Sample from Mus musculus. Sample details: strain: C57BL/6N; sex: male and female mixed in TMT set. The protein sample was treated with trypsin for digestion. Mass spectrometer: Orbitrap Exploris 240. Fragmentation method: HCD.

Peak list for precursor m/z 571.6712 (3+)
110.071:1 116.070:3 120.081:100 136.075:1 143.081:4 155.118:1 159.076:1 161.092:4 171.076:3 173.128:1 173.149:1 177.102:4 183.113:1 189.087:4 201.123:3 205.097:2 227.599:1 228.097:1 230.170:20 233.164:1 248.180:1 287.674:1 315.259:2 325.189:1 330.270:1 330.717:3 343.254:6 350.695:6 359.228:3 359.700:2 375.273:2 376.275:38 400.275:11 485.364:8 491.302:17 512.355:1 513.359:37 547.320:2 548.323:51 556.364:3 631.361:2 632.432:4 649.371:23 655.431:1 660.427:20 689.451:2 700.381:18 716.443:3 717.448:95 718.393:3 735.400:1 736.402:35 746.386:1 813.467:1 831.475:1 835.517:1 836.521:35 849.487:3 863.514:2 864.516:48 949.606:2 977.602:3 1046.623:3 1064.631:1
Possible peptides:
* [TMT6plex]-LGIFGFLSTGDK[TMT6plex]	0.99
Modified residues: a TMT 6/10/11-plex tag on the N-terminus and a TMT 6/10/11-plex tag on K12 | Elemental formula: C75[13C]8H131N15[15N]2O21 | Calculated mass: 1711.9915 Da | Share of listed intensity explained: 90%
Ions assigned: y1 = 376.275; y2 = 491.302; y3 = 548.323; y4 = 649.371; y4²⁺ = 325.189; y5 = 736.402; y6 = 849.487; b1 = 343.254; b2 = 400.275; b3 = 513.359; b4 = 660.427; b5 = 717.448; b6 = 864.516; b7 = 977.602; b8 = 1064.631; y4-H2O = 631.361; y5-H2O = 718.393; y5-H2O²⁺ = 359.700; y6-H2O = 831.475; b8-H2O = 1046.623; a1 = 315.259; a3 = 485.364; a4 = 632.432; a5 = 689.451; a6 = 836.521; a7 = 949.606; int TG = 159.076; int ST-CO = 161.092; int ST-H2O = 171.076; int LS-CO = 173.128; int FG-CO = 177.102; int LS-H2O = 183.113; int ST = 189.087; int LS = 201.123; int FG = 205.097; Imm-F = 120.081; intact tag = 230.170